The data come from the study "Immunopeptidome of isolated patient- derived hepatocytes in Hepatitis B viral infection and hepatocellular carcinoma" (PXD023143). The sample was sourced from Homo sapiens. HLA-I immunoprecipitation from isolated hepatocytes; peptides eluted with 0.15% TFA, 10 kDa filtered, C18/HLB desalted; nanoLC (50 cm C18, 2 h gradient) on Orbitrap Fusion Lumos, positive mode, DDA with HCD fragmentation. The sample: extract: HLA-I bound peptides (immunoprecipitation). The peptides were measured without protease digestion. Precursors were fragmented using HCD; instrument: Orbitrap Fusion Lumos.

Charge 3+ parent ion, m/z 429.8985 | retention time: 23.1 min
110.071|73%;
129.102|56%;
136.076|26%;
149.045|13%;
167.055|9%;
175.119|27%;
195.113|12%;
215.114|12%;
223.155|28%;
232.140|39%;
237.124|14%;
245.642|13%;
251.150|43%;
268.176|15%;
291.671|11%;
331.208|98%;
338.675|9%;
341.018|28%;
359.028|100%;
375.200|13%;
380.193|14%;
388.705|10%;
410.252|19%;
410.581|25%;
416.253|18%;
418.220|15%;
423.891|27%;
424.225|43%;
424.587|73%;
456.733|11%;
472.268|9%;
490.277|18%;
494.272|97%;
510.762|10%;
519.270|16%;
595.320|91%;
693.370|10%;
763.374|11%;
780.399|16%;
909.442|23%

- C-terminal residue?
  The residue is arginine (R).

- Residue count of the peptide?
  The peptide is 11 residues long.

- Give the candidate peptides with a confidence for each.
  HLKEGQTYVGR
Confidence in the match: very strong, 99%
Runners-up: none

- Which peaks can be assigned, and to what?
  - 175.119: y1
- 232.140: y2
- 331.208: y3
- 494.272: y4
- 595.320: y5
- 780.399: y7
- 909.442: y8
- 519.270: y9^2
- 251.150: b2
- 693.370: b6
- 215.114: y2-NH3
- 763.374: y7-NH3
- 510.762: y9-NH3^2
- 490.277: b4-H2O
- 245.642: b4-H2O^2
- 338.675: b6-NH3^2
- 388.705: b7-H2O^2
- 223.155: a2
- 423.891: precursor-H2O^3
- 424.225: precursor-NH3^3
- 110.071: imm. H
- 136.076: imm. Y

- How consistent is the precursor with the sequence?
  Using the theoretical m/z of 429.8983, one obtains an error of +0.4 ppm.

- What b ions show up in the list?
  b2 and b6.